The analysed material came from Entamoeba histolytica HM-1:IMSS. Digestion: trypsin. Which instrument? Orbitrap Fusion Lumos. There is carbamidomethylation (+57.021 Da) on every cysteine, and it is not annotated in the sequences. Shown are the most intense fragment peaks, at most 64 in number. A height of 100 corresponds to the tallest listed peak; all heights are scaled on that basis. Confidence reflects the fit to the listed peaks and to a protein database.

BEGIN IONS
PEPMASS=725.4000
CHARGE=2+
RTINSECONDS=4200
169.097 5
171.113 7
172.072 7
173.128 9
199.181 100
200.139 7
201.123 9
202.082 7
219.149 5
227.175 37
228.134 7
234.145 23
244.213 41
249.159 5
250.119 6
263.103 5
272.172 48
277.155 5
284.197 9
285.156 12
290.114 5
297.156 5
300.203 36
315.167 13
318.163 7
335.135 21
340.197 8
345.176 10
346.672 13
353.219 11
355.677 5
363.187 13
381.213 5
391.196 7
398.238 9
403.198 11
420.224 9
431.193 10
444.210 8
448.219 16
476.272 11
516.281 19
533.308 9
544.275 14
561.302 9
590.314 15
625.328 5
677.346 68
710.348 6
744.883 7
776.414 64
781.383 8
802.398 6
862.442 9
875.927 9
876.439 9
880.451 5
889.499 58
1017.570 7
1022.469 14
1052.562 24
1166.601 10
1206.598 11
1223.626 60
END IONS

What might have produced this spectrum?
{"LLGNYLVSNLESK": "99%"}

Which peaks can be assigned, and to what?
int(LG)	171.113
int(GN)	172.072
a2	199.181
int(NL-CO)	200.139
int(SN)	202.082
b2	227.175
int(NL)	228.134
y2	234.145
int(YL-CO)	249.159
int(YL)	277.155
b3	284.197
int(LGN)	285.156
int(SNL-H2O)	297.156
int(SNL)	315.167
int(GNY)	335.135
y3-H2O	345.176
y3	363.187
b4-NH3	381.213
int(NYL)	391.196
b4	398.238
int(SNLE)	444.210
int(LGNY)	448.219
y4	476.272
a5	533.308
b5-NH3	544.275
b5	561.302
y5	590.314
y6	677.346
y7	776.414
y8	889.499
y9	1052.562
y10	1166.601
y11-NH3	1206.598
y11	1223.626